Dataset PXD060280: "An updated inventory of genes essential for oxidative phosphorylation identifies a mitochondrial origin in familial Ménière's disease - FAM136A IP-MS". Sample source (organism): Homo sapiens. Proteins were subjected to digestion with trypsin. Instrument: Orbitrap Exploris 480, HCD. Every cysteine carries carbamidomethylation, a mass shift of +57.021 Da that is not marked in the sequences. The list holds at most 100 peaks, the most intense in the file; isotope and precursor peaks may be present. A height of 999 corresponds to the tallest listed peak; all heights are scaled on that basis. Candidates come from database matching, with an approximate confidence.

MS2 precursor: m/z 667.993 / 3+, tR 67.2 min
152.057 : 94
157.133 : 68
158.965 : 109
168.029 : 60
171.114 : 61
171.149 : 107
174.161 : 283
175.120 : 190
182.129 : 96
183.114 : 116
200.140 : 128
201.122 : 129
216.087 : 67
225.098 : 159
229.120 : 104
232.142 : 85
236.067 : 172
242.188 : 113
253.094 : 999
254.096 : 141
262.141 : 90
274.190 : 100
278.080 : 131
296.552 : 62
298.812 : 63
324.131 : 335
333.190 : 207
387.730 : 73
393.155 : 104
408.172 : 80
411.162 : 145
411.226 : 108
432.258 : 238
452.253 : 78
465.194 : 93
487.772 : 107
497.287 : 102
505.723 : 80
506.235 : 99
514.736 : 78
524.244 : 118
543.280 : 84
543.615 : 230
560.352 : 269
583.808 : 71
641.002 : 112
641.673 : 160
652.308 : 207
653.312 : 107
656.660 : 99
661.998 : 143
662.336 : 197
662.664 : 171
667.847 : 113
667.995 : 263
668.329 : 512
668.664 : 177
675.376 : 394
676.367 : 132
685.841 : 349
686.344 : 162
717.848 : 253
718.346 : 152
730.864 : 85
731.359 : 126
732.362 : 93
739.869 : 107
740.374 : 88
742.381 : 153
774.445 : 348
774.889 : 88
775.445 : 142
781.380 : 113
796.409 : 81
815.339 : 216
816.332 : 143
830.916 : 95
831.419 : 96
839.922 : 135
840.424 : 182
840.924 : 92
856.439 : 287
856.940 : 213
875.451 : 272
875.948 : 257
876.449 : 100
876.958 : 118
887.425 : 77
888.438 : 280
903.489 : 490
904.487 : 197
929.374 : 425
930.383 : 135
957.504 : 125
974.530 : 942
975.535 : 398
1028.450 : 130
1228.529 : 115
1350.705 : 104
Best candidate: DHASIQM(diox)NVAEVDKVTGR
Confidence: 0.90
Molecular formula: C81H136N26O31S
Matched intensity: 68%
Bonds covered: 16 of 17
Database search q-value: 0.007
Source protein: Small ribosomal subunit protein eS21 (RPS21, P63220)
Position in protein: 28-45
Identified fragments: 253.09 [b2]; 974.53 [y9]; 668.33 [parent+++ iso1]; 903.49 [y8]; 929.37 [b8]; 975.54 [y9 iso1]; 675.38 [y6]; 774.45 [y7]; 324.13 [b3]; 875.45 [y16++]; 560.35 [y5]; 668.00 [parent+++]; 875.95 [y16++ iso1]; 432.26 [y4]; 815.34 [b7]; 333.19 [y3]; 652.31 [b6]; 904.49 [y8 iso1]; 662.34 [parent-H2O+++ iso1]; 175.12 [y1]; 840.42 [y15++ iso1]; 668.66 [parent+++ iso2]; 225.10 [a2]; 411.16 [b4]; 662.00 [parent-H2O+++]; 775.45 [y7 iso1]; 254.10 [b2 iso1]; 839.92 [y15++]; 930.38 [b8 iso1]; 278.08 [internal M(diox)N]; 1028.45 [b9]; 201.12 [internal SI]; 731.36 [y13-NH3++]; 957.50 [y9-NH3]; 876.96 [y16++ iso3]; 524.24 [b5]; 183.11 [internal SI-H2O]; 1228.53 [b11]; 739.87 [y13++]; 487.77 [y9++]; 653.31 [b6 iso1]; 229.12 [internal EV]; 393.16 [b4-H2O]; 876.45 [y16++ iso2]; 506.24 [b5-H2O]; 831.42 [y15-H2O++ iso1]; 830.92 [y15-H2O++]; 465.19 [b8++]; 840.92 [y15++ iso2]; 740.37 [y13++ iso1]; 232.14 [y2]; 730.86 [y13-H2O++]; 796.41 [y14++]; 505.72 [b9-H2O++]; 408.17 [b7++]; 514.74 [b9++]; 452.25 [y8++]; 387.73 [y7++]; 171.11 [internal VA]